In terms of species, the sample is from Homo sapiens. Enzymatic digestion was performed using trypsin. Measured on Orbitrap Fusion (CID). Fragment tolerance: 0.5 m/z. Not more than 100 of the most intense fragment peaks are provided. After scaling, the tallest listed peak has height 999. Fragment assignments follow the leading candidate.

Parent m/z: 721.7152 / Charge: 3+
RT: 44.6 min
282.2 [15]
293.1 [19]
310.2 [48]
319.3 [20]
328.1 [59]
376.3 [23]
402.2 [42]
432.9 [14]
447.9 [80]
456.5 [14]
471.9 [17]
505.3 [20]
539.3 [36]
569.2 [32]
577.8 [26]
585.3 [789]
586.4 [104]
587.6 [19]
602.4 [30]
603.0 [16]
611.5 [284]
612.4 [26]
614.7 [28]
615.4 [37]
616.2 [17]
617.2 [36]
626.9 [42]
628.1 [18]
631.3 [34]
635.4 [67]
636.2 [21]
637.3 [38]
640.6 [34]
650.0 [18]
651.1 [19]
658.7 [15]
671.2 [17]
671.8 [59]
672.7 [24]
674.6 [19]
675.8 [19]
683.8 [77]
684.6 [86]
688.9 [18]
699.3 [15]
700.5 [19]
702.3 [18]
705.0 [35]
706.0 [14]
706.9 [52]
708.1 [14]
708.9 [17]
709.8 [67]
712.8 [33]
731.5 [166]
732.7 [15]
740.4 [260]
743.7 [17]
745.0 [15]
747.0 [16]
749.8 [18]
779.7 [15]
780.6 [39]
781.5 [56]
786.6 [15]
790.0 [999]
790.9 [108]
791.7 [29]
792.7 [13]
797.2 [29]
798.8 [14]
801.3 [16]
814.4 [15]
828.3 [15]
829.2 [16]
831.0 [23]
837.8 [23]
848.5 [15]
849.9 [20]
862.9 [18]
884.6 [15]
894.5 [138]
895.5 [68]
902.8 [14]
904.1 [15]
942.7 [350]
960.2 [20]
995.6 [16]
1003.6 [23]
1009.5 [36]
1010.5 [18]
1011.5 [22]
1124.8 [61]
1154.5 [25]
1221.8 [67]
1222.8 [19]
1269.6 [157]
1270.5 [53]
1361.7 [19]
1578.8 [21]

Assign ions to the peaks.
585.3 -> y5, 684.6 -> y6, 447.9 -> y8^2+, 1009.5 -> y9, 1124.8 -> y10, 1221.8 -> y11, 611.5 -> y11^2+, 731.5 -> b4, 942.7 -> b6, 1154.5 -> b8, 1269.6 -> b9, 635.4 -> b9^2+, 683.8 -> b10^2+, 740.4 -> b11^2+, 1578.8 -> b12, 790.0 -> b12^2+, 780.6 -> y7-NH3, 586.4 -> y5 isotope, 732.7 -> b4 isotope, 1010.5 -> y9 isotope, 1222.8 -> y11 isotope, 1270.5 -> b9 isotope

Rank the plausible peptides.
[+229.1629]-LLC[+57.0215]DPNPDDPLVPEIAR 99%

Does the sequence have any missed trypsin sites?
There are none.

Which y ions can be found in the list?
y5, y6, y8, y9, y10 and y11.

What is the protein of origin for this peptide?
Ubiquitin-conjugating enzyme E2 D2 (UBE2D2, P62837), residues 109 to 125; it is shared, with other genes numbering 1.